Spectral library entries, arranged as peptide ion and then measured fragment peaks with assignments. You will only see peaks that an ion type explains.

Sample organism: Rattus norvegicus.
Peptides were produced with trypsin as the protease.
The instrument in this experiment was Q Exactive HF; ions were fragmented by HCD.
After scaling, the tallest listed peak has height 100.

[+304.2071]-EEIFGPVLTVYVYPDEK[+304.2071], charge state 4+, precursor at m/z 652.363
• 120.081 ... 100 "imm F"
• 136.076 ... 90 "imm Y"
• 169.134 ... 35 "PV-CO internal"
• 185.092 ... 9 "PD-CO internal"
• 197.129 ... 18 "PV internal"
• 213.087 ... 19 "PD internal"
• 233.129 ... 19 "YP-CO internal"
• 235.144 ... 12 "VY-CO internal"
• 261.123 ... 21 "YP internal"
• 263.139 ... 11 "VY internal"
• 305.214 ... 25 "whole tag"
• 396.725 ... 19 "y4^2"
• 434.257 ... 16 "b1"
• 451.320 ... 59 "y1"
• 535.305 ... 9 "a2"
• 563.300 ... 59 "b2"
• 580.363 ... 30 "y2"
• 648.389 ... 11 "a3"
• 658.372 ... 9 "b3-H2O"
• 676.384 ... 54 "b3"
• 695.390 ... 31 "y3"
• 792.443 ... 34 "y4"
• 823.453 ... 32 "b4"
• 880.474 ... 55 "b5"
• 1076.595 ... 11 "b7"
Confidence in the match: confident